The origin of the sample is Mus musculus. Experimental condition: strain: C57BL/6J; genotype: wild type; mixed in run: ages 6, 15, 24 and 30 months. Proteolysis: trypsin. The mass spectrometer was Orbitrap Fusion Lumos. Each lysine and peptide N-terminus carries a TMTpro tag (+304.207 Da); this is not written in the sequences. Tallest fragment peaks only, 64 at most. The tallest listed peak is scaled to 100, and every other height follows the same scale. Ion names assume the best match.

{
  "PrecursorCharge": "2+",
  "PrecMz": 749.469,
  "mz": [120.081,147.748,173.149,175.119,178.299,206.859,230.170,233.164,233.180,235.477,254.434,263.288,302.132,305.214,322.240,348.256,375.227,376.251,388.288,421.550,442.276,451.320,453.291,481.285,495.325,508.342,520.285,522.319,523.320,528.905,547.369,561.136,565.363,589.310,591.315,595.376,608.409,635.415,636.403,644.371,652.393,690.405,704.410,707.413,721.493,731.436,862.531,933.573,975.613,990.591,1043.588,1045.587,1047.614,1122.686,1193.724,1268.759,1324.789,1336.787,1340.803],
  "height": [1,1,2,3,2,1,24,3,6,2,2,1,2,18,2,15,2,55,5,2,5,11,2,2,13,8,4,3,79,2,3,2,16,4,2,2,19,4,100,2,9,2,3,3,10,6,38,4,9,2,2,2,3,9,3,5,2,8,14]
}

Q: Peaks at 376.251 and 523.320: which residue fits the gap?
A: The peaks are 147.069 apart, matching phenylalanine (F) with residue mass 147.068.

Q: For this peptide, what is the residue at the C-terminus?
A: Residue: lysine (K).

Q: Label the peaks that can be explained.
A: 120.081: imm. F, 305.214: whole tag, 348.256: a1, 375.227: y5++, 376.251: b1, 451.320: y1, 495.325: a2, 508.342: y2, 523.320: b2, 565.363: y3, 608.409: a3, 636.403: b3, 652.393: y4, 731.436: y5-H2O, 862.531: y6, 933.573: b6, 975.613: y7, 990.591: b7, 1047.614: b8, 1122.686: y8

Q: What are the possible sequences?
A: AFILPSGGK (99%)